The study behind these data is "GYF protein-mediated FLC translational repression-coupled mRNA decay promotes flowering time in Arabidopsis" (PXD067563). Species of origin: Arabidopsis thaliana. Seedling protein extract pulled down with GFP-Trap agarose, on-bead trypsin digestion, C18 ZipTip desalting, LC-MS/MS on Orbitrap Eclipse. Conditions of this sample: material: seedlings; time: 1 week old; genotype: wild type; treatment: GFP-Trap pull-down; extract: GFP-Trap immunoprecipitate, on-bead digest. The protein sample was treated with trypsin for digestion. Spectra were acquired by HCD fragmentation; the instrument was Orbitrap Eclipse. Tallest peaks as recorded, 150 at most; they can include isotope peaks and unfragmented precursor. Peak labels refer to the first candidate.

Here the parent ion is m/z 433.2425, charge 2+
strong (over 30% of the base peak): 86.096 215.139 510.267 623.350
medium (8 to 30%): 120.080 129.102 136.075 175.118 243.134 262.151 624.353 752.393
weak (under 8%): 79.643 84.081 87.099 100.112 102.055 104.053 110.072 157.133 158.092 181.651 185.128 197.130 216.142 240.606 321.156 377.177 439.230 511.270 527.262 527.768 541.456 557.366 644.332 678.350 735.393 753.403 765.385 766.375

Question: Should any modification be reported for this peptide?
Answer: No reportable modification.

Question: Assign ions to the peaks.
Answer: 175.12: y1 +R; 262.15: y2 +S; 510.27: y4 +TF; 623.35: y5 +L; 752.39: y6 +E; 243.13: b2 +IE; 158.09: y1-17; 215.14: a2; 86.10: L/I immonium; 102.06: E immonium; 120.08: F immonium; 87.10: L/I immonium+i; 216.14: a2+i; 511.27: y4+i; 624.35: y5+i; 753.40: y6+i

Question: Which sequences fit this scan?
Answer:
#1 IELTFSR [90%]
#2 IELSFTR [5%]